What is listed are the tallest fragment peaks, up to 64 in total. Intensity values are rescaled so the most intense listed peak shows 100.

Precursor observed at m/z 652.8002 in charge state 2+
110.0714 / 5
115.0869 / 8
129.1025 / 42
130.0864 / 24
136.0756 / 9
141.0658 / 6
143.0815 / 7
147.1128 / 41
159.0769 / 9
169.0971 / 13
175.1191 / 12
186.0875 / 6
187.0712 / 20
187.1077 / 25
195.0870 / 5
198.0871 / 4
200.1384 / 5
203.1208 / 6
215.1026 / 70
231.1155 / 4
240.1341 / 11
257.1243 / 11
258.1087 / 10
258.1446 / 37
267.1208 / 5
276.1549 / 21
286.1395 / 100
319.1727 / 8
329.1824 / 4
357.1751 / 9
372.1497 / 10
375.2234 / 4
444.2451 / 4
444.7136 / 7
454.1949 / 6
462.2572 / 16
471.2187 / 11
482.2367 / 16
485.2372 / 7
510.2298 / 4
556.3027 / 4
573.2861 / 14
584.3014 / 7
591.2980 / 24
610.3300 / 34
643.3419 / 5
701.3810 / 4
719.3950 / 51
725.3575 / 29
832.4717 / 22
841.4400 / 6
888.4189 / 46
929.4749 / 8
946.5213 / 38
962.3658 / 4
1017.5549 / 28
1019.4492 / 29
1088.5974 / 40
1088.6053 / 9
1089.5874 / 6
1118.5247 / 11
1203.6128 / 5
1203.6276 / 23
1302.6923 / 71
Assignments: y1 (175.1191), y3 (319.1727), y4 (482.2367), y5 (610.3300), y6 (725.3575), y7 (888.4189), y7^2 (444.7136), y8 (1019.4492), y8^2 (510.2298), y9 (1118.5247), b2 (187.0712), b3 (286.1395), a2 (159.0769), a3 (258.1446), immonium Y (136.0756)
Proposed sequence: ADVMYDKYSGR
Certainty: very strong, 99%
Calculated monoisotopic mass: 1303.5867 Da
Mass error: -0.6 ppm
Bond coverage: 8 of 10
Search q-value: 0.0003
From protein: Small ribosomal subunit protein cS22 (LOC100825966, A0A0Q3ETT0)
Taxon: Brachypodium distachyon
Observed mass: 1303.586 Da
Order taken from the database: A1-D2, S9-G10

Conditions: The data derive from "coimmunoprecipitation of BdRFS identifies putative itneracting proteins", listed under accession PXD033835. This one is from Brachypodium distachyon. The study looks for proteins that interact with the Brachypodium distachyon Regulator of Stress and Flowering protein (BdRFS) in healthy leaf tissue. An N-terminally His-SUMO-tagged BdRFS, truncated by its first 45 residues to make it soluble, was used as bait for co-immunoprecipitation, and the eluted proteins were identified by LC-MS/MS. Conditions of this sample: material: leaf; health: healthy; extract: co-immunoprecipitation eluate, in-gel trypsin digest. The proteins had been digested by trypsin. The experiment used Q Exactive HF as its mass spectrometer. Fragments with a clear isotope pattern were recalculated as singly charged ions.